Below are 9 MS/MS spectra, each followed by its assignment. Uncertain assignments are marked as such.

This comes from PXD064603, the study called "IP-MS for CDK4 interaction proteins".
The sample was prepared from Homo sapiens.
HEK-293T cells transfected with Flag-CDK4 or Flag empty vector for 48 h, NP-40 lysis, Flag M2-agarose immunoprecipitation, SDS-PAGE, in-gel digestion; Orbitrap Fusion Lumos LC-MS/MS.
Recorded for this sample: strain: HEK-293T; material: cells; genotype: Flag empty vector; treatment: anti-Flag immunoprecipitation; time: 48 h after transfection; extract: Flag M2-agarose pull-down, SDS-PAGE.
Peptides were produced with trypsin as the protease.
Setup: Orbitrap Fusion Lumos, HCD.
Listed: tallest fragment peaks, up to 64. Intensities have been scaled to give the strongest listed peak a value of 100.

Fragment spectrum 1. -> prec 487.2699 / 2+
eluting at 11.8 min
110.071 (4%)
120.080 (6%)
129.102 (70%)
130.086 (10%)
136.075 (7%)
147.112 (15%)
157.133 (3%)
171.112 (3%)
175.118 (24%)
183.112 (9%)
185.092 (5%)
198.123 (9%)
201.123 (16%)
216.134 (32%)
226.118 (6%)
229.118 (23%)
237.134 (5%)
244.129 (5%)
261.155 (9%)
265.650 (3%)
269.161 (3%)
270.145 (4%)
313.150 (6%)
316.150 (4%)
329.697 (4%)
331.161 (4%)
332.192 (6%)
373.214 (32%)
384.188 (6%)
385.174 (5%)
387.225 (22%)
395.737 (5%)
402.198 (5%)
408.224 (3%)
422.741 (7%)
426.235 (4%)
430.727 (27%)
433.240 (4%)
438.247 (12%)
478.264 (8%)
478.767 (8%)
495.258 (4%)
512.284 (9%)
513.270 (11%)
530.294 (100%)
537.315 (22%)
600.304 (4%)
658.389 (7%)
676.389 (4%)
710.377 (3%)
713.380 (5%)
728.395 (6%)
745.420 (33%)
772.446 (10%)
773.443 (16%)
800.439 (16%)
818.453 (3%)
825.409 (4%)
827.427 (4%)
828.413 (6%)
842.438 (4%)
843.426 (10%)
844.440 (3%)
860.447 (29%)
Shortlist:
1) LDSKPTANK, probability 0.99
Calculated monoisotopic mass: 972.5240 Da; Backbone bonds with an ion: 8 of 8; From protein: Coronin-1C (CORO1C, Q9ULV4); Taxon: Homo sapiens; Precursor neutral mass: 972.525 Da
Matched peaks: 129.10 = y1-H2O; 130.09 = y1-NH3; 147.11 = y1; 198.12 = internal SK-H2O; 201.12 = a2; 216.13 = internal SK; 229.12 = b2; 244.13 = y2-NH3; 261.16 = y2; 265.65 = y5 2+; 270.15 = internal PTA; 313.15 = internal DSK-H2O; 316.15 = b3; 329.70 = y6 2+; 331.16 = internal DSK; 332.19 = y3; 373.21 = y7 2+; 384.19 = internal PTAN; 426.24 = b4-H2O; 430.73 = y8 2+; 433.24 = y4; 478.26 = p-H2O 2+; 478.77 = p-H2O 2+ 13C; 512.28 = y5-H2O; 513.27 = y5-NH3; 530.29 = y5; 658.39 = y6; 713.38 = b7; 728.40 = y7-NH3; 745.42 = y7; 827.43 = b8; 842.44 = y8-H2O; 843.43 = y8-NH3; 860.45 = y8

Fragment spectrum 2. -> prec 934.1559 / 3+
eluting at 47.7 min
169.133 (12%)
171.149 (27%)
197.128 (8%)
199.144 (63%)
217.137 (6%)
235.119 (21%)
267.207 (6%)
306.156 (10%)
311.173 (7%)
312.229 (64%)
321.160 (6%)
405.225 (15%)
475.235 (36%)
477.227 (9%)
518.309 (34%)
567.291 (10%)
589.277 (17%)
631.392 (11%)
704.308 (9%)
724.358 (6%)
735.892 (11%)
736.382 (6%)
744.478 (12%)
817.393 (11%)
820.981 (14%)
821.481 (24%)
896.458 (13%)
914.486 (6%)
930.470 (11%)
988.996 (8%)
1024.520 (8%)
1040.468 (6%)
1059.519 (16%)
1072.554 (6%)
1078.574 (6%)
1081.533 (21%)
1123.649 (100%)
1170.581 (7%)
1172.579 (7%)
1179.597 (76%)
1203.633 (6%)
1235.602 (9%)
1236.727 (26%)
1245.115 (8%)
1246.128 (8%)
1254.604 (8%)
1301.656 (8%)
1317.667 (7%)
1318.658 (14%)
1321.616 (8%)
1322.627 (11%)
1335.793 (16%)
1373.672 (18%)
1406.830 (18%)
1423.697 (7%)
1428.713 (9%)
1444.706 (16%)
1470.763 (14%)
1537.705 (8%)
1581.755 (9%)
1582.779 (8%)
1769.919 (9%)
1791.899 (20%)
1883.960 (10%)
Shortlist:
1) VVLMPVNAGQPLHASNIELLDNPGC[+71.0371]K, probability 0.75
2) other, probability 0.25
Precursor neutral mass: 2799.446 Da
Matched peaks: 169.13 = internal PV-CO; 171.15 = a2; 197.13 = internal PV; 199.14 = b2; 311.17 = internal PVN; 312.23 = b3; 321.16 = y2; 475.24 = y4; 567.29 = internal PVNAGQ; 589.28 = y5; 704.31 = y6; 817.39 = y7; 896.46 = y16 2+; 930.47 = y8; 989.00 = y18 2+; 1024.52 = y19 2+; 1059.52 = y9; 1081.53 = y20 2+; 1170.58 = y22-H2O 2+; 1179.60 = y22 2+; 1203.63 = b23-NH3 2+; 1245.12 = y23 2+; 1301.66 = y24 2+; 1318.66 = b25-H2O 2+; 1373.67 = y12; 1444.71 = y13; 1581.76 = y14; 1791.90 = y16

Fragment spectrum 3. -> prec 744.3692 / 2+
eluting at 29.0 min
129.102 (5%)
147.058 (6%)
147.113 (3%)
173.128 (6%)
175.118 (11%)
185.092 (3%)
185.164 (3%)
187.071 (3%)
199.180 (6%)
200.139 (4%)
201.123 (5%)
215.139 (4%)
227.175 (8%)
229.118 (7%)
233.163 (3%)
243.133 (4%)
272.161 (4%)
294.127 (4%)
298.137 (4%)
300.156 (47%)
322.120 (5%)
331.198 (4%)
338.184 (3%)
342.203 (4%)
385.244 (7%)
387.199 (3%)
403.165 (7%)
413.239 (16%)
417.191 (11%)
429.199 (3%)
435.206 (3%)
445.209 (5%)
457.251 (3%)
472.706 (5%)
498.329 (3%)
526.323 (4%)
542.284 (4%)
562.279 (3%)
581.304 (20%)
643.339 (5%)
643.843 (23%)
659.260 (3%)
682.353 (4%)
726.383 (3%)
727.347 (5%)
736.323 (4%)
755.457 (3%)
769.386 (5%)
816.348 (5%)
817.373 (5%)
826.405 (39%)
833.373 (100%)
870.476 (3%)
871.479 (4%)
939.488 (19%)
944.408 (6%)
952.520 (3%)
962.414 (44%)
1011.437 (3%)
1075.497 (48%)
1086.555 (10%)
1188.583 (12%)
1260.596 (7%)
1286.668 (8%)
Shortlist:
1) ADLLLEPC[+71.0371]SHYR, probability 0.90
Calculated monoisotopic mass: 1486.7238 Da; Backbone bonds with an ion: 9 of 11; From protein: Myosin-14 (MYH14, Q7Z406); Taxon: Homo sapiens; Precursor neutral mass: 1486.724 Da
Matched peaks: 175.12 = y1; 187.07 = b2; 199.18 = internal LL-CO; 201.12 = internal DL-CO; 215.14 = internal LE-CO; 227.18 = internal LL; 229.12 = internal DL; 243.13 = internal LE; 272.16 = a3; 300.16 = b3; 338.18 = y2; 342.20 = internal DLL; 385.24 = a4; 413.24 = b4; 417.19 = y6 2+; 472.71 = y7-H2O 2+; 498.33 = a5; 526.32 = b5; 562.28 = y4; 659.26 = internal PC[+71.0371]SHY; 736.32 = y5; 816.35 = y6-NH3; 833.37 = y6; 944.41 = y7-H2O; 962.41 = y7; 1075.50 = y8; 1188.58 = y9

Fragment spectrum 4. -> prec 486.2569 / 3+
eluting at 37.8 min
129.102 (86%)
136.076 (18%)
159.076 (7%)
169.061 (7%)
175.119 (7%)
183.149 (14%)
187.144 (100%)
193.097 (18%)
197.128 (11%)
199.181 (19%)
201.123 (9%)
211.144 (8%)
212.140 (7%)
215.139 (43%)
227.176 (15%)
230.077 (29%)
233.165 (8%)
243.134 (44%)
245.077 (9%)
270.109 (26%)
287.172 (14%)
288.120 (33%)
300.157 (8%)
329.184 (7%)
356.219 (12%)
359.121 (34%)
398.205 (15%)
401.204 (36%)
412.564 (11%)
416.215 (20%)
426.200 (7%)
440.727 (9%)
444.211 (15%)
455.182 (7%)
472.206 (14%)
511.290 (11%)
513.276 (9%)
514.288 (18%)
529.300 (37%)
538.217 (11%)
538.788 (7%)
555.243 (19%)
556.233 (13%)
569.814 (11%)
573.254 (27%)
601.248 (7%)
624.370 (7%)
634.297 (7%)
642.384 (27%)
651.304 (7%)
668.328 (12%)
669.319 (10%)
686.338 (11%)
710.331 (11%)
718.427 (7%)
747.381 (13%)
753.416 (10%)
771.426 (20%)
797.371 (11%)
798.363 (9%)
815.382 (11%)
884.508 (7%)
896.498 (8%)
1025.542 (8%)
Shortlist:
1) GYPLEDATHIALR at M+1, probability 0.45
2) other, probability 0.55
Precursor neutral mass: 1455.749 Da (M+1 peak)
Matched peaks: 136.08 = imm Y; 175.12 = y1; 193.10 = a2; 412.56 = y11 3+; 513.28 = y9 2+; 569.81 = y10 2+; 896.50 = y8; 1025.54 = y9

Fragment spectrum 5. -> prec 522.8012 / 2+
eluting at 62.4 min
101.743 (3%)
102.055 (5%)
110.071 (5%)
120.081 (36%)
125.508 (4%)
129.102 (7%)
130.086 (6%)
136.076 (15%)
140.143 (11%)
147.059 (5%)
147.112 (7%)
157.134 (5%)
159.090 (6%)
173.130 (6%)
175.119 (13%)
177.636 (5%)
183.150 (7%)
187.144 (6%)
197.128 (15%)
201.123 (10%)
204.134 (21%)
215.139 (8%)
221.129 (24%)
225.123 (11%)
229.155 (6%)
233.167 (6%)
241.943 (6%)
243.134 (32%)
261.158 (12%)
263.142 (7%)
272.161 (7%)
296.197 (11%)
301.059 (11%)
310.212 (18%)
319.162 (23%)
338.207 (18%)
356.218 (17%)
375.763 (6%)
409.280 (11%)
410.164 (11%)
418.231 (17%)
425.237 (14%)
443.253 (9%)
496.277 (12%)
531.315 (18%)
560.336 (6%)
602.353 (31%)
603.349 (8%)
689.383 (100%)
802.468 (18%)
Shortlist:
1) [+27.9949]-LTLSALVDGK, probability 0.85
2) other, probability 0.15
Calculated monoisotopic mass: 1043.5863 Da; Backbone bonds with an ion: 8 of 9; From protein: Non-selective voltage-gated ion channel VDAC2 (VDAC2, P45880); Taxon: Homo sapiens; Precursor neutral mass: 1043.588 Da
Matched peaks: 129.10 = y1-H2O; 130.09 = y1-NH3; 147.11 = y1; 173.13 = internal LS-CO; 201.12 = internal LS; 204.13 = y2; 215.14 = a2; 225.12 = b2-H2O; 243.13 = b2; 272.16 = internal LSA; 319.16 = y3; 338.21 = b3-H2O; 356.22 = b3; 418.23 = y4; 425.24 = b4-H2O; 443.25 = b4; 496.28 = b5-H2O; 531.32 = y5; 602.35 = y6; 689.38 = y7; 802.47 = y8

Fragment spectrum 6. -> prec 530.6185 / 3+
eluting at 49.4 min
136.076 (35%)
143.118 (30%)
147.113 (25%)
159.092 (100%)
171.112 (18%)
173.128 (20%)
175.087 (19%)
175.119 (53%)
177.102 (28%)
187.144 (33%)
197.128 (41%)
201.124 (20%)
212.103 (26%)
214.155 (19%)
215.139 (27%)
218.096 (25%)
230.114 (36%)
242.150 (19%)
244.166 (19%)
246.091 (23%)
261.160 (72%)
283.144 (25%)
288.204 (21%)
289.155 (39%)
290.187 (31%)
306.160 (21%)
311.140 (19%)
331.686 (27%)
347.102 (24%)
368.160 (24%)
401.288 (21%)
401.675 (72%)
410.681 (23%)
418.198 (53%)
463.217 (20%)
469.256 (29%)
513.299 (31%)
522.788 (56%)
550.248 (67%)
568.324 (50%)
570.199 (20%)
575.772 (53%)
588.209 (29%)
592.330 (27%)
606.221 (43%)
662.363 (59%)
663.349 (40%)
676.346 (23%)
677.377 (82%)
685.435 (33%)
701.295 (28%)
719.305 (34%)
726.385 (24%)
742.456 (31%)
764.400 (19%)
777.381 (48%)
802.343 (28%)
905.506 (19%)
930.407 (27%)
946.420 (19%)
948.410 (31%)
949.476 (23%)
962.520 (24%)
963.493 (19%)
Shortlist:
1) QITGLLWNLSSNDK at M+1, probability 0.65
2) other, probability 0.35
Precursor neutral mass: 1588.834 Da (M+1 peak)
Matched peaks: 147.11 = y1; 159.09 = imm W; 214.16 = a2; 242.15 = b2; 463.22 = y4; 513.30 = b5; 550.25 = y5; 777.38 = y7; 946.42 = y8-NH3

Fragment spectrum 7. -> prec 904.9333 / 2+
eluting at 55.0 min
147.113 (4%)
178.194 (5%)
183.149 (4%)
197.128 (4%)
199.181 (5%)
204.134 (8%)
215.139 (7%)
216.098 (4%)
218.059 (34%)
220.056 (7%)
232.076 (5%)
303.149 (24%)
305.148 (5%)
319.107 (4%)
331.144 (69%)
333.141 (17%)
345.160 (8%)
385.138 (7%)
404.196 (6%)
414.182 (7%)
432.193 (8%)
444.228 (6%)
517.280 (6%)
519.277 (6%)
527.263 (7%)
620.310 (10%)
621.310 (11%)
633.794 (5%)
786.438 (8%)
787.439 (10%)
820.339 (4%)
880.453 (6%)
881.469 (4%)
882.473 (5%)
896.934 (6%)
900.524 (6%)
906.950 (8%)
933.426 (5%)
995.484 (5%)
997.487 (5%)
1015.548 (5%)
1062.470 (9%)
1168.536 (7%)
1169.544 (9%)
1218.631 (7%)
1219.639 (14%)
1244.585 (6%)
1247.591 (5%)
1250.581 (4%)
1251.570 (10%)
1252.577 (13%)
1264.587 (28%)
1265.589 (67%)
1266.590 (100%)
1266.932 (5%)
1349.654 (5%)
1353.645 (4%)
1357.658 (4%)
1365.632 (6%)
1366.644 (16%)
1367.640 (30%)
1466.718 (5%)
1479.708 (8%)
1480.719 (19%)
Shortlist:
1) C[+57.0215]GILTPGDDFLC[+71.0371]LEGK, probability 0.70
2) other, probability 0.30
Precursor neutral mass: 1807.852 Da
Matched peaks: 147.11 = y1; 204.13 = y2; 218.06 = b2; 303.15 = a3; 331.14 = b3; 385.14 = internal PGDD; 444.23 = b4; 527.26 = b5-H2O; 620.31 = y5; 880.45 = y7; 995.48 = y8; 1264.59 = y11; 1365.63 = y12

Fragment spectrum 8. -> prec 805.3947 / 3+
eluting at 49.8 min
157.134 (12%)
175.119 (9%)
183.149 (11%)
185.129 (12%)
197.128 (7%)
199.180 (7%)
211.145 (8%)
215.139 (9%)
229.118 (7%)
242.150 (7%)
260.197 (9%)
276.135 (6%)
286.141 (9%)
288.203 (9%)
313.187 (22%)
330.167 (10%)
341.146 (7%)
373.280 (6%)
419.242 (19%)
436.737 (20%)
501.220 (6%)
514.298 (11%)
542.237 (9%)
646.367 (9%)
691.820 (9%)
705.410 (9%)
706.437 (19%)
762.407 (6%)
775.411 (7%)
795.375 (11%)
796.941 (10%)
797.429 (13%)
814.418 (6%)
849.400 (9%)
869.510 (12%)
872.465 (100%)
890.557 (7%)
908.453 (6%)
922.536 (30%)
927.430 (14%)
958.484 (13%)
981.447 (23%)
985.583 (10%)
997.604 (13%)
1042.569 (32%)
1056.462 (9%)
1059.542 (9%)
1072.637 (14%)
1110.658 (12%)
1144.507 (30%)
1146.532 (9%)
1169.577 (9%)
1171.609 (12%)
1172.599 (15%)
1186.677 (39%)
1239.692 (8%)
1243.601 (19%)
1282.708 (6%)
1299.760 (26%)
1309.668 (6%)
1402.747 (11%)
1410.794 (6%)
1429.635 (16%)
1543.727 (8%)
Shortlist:
1) FEAH[+57.0215]PNDLYVEGLPENIPFR, probability 0.35
2) FE[+57.0215]AHPNDLYVEGLPENIPFR, probability 0.25
3) [+57.0215]-FEAHPNDLYVEGLPENIPFR, probability 0.15
4) other, probability 0.25
Precursor neutral mass: 2413.162 Da
Matched peaks, taking the likeliest candidate: 175.12 = y1; 286.14 = internal VEG; 341.15 = internal PEN; 419.24 = y3; 436.74 = y7 2+; 542.24 = b4; 646.37 = y5; 775.41 = y6; 872.47 = y7; 981.45 = b8; 1042.57 = y9; 1144.51 = b9; 1171.61 = y10; 1429.64 = b12

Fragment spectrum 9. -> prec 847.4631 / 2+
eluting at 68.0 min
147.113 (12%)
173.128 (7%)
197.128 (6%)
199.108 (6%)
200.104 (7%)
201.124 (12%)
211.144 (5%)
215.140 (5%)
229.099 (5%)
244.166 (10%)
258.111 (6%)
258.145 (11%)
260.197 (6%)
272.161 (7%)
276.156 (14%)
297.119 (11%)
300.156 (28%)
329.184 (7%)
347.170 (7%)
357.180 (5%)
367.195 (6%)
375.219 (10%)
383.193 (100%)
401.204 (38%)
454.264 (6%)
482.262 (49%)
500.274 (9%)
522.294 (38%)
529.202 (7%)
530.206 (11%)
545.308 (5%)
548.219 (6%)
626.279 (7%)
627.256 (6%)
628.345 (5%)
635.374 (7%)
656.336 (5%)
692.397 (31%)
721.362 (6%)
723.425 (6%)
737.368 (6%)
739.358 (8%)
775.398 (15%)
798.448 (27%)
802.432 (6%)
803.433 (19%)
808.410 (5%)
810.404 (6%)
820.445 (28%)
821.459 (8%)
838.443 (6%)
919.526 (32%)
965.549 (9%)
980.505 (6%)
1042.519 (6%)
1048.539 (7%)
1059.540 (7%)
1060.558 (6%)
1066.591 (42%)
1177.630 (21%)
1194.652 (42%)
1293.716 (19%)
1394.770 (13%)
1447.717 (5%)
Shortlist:
1) [+27.9949]-SALTVQFVQGIFVEK, probability 0.85
2) other, probability 0.15
Calculated monoisotopic mass: 1692.9087 Da; Backbone bonds with an ion: 12 of 14; Precursor neutral mass: 1692.912 Da
Matched peaks: 147.11 = y1; 173.13 = internal TV-CO; 197.13 = internal LT-H2O; 201.12 = internal TV; 215.14 = internal LT; 258.15 = y2-H2O; 272.16 = a3; 276.16 = y2; 300.16 = b3; 329.18 = internal TVQ; 375.22 = y3; 383.19 = b4-H2O; 401.20 = b4; 482.26 = b5-H2O; 500.27 = b5; 522.29 = y4; 635.37 = y5; 692.40 = y6; 775.40 = b7; 803.43 = y7-NH3; 820.45 = y7; 838.44 = p-H2O 2+; 919.53 = y8; 1042.52 = b10-NH3; 1059.54 = b10; 1066.59 = y9; 1177.63 = y10-NH3; 1194.65 = y10; 1293.72 = y11; 1394.77 = y12